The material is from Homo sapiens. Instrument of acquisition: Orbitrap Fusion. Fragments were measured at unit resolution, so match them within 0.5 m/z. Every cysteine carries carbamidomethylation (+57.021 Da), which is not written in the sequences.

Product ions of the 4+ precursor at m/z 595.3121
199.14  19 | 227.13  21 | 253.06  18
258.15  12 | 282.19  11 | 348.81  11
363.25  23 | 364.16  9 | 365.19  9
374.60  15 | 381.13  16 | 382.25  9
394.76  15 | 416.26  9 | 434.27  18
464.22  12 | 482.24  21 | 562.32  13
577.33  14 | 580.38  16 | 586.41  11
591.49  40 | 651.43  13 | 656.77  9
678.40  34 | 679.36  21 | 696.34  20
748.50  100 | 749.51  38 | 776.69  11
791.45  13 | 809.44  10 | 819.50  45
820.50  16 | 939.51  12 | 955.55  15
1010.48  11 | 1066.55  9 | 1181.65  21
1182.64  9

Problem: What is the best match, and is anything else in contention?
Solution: DHQTITIQEMPEK(+8)APAGQLPR(+10), 0.99

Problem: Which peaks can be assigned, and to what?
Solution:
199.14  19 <unknown> | 227.13  21 <unknown> | 253.06  18 <b2>
258.15  12 <unknown> | 282.19  11 <y2> | 348.81  11 <b6^2>
363.25  23 <b3-18> | 364.16  9 <unknown> | 365.19  9 <unknown>
374.60  15 <unknown> | 381.13  16 <b3> | 382.25  9 <unknown>
394.76  15 <y11^3> | 416.26  9 <unknown> | 434.27  18 <unknown>
464.22  12 <b4-18> | 482.24  21 <b4> | 562.32  13 <y5-18>
577.33  14 <b5-18> | 580.38  16 <y5> | 586.41  11 <unknown>
591.49  40 <y11^2> | 651.43  13 <y6> | 656.77  9 <y12^2>
678.40  34 <b6-18> | 679.36  21 <unknown> | 696.34  20 <b6>
748.50  100 <y7> | 749.51  38 <y7 13C> | 776.69  11 <unknown>
791.45  13 <b7-18> | 809.44  10 <b7> | 819.50  45 <y8>
820.50  16 <y8 13C> | 939.51  12 <unknown> | 955.55  15 <y9>
1010.48  11 <unknown> | 1066.55  9 <b9> | 1181.65  21 <y11>
1182.64  9 <y11 13C>

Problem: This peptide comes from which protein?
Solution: DNA replication licensing factor MCM3 (MCM3, P25205), residues 195 to 215.